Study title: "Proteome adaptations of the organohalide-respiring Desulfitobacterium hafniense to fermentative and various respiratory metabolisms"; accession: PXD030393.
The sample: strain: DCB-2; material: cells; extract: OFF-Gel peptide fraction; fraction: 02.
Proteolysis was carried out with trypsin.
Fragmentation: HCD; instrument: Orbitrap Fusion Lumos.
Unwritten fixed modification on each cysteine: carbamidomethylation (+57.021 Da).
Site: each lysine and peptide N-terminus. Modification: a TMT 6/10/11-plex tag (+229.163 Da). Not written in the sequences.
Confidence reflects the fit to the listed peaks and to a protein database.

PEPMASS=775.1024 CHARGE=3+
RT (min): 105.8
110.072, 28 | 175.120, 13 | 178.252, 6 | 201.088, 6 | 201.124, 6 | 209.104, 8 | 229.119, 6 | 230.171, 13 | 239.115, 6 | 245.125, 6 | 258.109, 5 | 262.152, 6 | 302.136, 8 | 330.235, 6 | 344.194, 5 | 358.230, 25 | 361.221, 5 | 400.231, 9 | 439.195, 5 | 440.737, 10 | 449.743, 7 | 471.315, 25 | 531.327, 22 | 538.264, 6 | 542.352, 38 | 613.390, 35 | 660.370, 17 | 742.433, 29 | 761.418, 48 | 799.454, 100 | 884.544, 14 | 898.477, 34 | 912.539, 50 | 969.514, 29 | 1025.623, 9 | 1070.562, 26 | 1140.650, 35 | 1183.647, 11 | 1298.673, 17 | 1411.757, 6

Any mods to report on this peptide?
None to report.

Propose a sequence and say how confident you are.
QLAAEGLIDLTAHTEAVVSR, 99%

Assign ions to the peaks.
175.12,y1
262.15,y2
361.22,y3
531.33,y5
660.37,y6
761.42,y7
898.48,y8
449.74,y8²⁺
969.51,y9
1070.56,y10
1183.65,y11
1298.67,y12
1411.76,y13
358.23,b1
471.32,b2
542.35,b3
613.39,b4
742.43,b5
799.45,b6
912.54,b7
1025.62,b8
1140.65,b9
245.13,y2-NH3
344.19,y3-NH3
440.74,y8-H2O²⁺
330.24,a1
884.54,a7
201.09,internal AE
201.12,internal ID-CO
209.10,internal AH
229.12,internal ID
239.12,internal HT
258.11,internal AEG
302.14,internal TEA
439.20,internal AHTE
110.07,imm(H)
230.17,intact tag

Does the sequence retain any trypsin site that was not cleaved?
None were missed.

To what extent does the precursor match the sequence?
Calc. m/z 775.0988, error +4.6 ppm.

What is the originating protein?
Transcriptional regulator, GntR family (Dhaf_2044, B8FRU3), residues 58 to 77.